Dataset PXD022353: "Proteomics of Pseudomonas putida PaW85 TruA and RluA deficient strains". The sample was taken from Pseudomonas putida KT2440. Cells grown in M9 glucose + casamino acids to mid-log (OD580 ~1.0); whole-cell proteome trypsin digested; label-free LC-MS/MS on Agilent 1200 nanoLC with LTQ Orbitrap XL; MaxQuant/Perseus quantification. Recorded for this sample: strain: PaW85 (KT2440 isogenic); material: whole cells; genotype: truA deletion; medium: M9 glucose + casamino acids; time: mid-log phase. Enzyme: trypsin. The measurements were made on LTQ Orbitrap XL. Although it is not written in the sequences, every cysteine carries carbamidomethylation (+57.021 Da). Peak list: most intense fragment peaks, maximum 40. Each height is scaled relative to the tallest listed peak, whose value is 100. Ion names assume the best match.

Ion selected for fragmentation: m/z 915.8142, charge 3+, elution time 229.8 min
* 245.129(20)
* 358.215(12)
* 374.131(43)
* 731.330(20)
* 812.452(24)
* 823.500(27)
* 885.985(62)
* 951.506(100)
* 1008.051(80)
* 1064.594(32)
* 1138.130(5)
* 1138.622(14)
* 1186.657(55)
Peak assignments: 823.500 (y7) | 812.452 (y16^2) | 885.985 (y17^2 +F) | 951.506 (y18^2 +M) | 1008.051 (y19^2 +L) | 1064.594 (y20^2 +L) | 1138.130 (y21^2 +F) | 1186.657 (y22^2 +P) | 374.131 (b4) | 731.330 (b7 +PFL) | 245.129 (internal PF) | 358.215 (internal LLM) | 1138.622 (y21^2 iso1)
Suggested sequence: SGNDPFLLMFTSGTTGPAKPLEVPLR, highly likely
Mods: none | Molecular formula: C124H197N31O37S | Share of listed intensity explained: 100% | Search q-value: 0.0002 | Protein match: Acyl-CoA synthetase (PP_2213, Q88KS6) | Residues: 194-219 | Taxon: Pseudomonas putida | Observed mass: 2744.421 Da